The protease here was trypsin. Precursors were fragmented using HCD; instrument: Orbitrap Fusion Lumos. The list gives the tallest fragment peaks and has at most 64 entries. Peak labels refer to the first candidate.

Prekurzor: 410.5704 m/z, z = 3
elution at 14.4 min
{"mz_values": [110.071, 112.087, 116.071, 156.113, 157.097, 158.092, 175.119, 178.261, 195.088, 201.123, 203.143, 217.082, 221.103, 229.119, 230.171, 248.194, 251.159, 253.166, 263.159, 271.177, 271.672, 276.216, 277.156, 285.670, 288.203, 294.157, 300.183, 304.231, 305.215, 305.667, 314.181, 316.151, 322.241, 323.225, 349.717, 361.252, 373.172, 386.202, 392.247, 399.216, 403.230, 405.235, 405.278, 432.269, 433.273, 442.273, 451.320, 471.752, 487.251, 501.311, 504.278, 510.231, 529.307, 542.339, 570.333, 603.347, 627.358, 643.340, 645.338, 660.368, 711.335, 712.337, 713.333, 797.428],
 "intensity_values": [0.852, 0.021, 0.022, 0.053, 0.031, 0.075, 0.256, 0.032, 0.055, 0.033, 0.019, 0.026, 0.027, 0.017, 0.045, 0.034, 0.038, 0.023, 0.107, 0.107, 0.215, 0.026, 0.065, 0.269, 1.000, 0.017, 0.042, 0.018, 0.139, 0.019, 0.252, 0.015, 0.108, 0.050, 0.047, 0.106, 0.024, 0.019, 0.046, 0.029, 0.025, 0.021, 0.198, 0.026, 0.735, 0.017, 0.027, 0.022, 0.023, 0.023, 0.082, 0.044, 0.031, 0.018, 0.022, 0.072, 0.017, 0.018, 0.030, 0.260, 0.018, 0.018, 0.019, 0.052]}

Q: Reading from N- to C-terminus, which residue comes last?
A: R, that is, arginine.

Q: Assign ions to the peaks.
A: 175.119 y1+, 288.203 y2+, 403.230 y3+, 504.278 y4+, 603.347 y5+, 660.368 y6+, 797.428 y7+, 399.216 y7++, 433.273 b1+, 570.333 b2+, 285.670 b2++, 627.358 b3+, 314.181 b3++, 471.752 b6++, 158.092 y1-NH3+, 271.177 y2-NH3+, 386.202 y3-NH3+, 487.251 y4-NH3+, 643.340 y6-NH3+, 277.156 b2-NH3++, 305.667 b3-NH3++, 405.235 b5-H2O++, 405.278 a1+, 542.339 a2+, 157.097 internal GV, 195.088 internal HG, 201.123 internal VT, 217.082 internal TD, 229.119 internal DL, 294.157 internal HGV, 316.151 internal VTD, 373.172 internal GVTD, 110.071 imm(H), 112.087 imm(R-NH3), 305.215 cleaved tag

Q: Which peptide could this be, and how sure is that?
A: [TMTpro]-QHGVTDLR, probability 99%